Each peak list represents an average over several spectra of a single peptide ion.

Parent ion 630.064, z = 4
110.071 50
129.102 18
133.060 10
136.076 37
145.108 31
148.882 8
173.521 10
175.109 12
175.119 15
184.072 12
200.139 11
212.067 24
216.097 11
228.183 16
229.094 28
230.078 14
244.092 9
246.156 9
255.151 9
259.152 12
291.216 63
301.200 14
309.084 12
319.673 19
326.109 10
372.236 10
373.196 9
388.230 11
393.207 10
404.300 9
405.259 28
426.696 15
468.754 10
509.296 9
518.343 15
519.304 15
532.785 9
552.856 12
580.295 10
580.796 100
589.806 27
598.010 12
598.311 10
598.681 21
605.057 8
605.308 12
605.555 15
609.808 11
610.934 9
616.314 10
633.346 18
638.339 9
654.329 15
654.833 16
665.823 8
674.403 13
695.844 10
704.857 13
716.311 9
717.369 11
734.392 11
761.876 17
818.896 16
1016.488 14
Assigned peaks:
291.216 → y1+
405.259 → y2+
519.304 → y3+
633.346 → y4+
734.392 → y5+
468.754 → b5++
532.785 → b6++
589.806 → b7++
654.329 → b8++
704.857 → b9++
761.876 → b10++
818.896 → b11++
388.230 → y2-NH3+
616.314 → y4-NH3+
717.369 → y5-NH3+
580.796 → b7-H2O++
695.844 → b9-H2O++
145.108 → whole tag
654.833 → b8++ isotope
Matches:
#1 [iTRAQ4plex]-FNK[iTRAQ4plex]EEQNETNNFTNNNK[iTRAQ4plex] (99%)
PTMs: an iTRAQ 4-plex tag on the N-terminus, an iTRAQ 4-plex tag on K3 and an iTRAQ 4-plex tag on K17 | Chemical formula: C98[13C]9H165N30[15N]3O37 | Calculated monoisotopic mass: 2516.2257 Da | Share of listed intensity explained: 41% | Stretches of unproven order: F1-E5

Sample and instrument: Sample: Plasmodium falciparum. MS/MS fragmentation: HCD.